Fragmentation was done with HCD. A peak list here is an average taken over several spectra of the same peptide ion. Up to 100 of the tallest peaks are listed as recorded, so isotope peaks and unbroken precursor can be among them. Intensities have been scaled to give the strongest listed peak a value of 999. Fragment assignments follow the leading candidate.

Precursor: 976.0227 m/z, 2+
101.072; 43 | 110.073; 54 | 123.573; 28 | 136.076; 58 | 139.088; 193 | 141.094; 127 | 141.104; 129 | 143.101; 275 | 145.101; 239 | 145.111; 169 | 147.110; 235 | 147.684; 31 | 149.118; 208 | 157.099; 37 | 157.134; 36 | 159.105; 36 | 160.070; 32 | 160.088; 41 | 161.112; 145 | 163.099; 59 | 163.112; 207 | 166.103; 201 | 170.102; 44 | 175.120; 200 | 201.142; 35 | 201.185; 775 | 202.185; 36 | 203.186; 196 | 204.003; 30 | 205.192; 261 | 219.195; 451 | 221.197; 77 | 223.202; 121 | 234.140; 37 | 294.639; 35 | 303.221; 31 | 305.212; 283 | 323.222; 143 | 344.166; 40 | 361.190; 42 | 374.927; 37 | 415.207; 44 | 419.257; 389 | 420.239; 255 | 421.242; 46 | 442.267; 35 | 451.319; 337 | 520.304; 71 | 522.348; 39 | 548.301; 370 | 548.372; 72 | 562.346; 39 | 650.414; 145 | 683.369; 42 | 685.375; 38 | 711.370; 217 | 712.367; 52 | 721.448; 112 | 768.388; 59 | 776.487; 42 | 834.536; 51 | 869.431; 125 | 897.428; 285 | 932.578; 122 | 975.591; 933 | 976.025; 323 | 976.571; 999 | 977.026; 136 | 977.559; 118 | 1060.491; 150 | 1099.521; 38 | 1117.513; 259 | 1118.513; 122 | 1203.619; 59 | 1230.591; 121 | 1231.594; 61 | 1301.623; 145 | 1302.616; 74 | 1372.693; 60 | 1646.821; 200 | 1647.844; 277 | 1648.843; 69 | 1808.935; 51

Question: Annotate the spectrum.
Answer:
101.072: immonium Q
136.076: immonium Y
305.212: intact tag
419.257: b1
451.319: y1
520.304: a2
548.301: b2
562.346: y2-NH3
650.414: y3
683.369: a3
711.370: b3
712.367: b3 iso1
721.448: y4
768.388: b4
834.536: y5
869.431: a5
897.428: b5
976.025: precursor^2+
1060.491: b6
1099.521: b7-H2O
1117.513: b7
1118.513: b7 iso1
1230.591: b8
1231.594: b8 iso1
1301.623: b9
1302.616: b9 iso1
1372.693: b10

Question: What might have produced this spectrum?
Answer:
1. [iTRAQ8plex]-NEYGEYGLAAQK[iTRAQ8plex] [99%]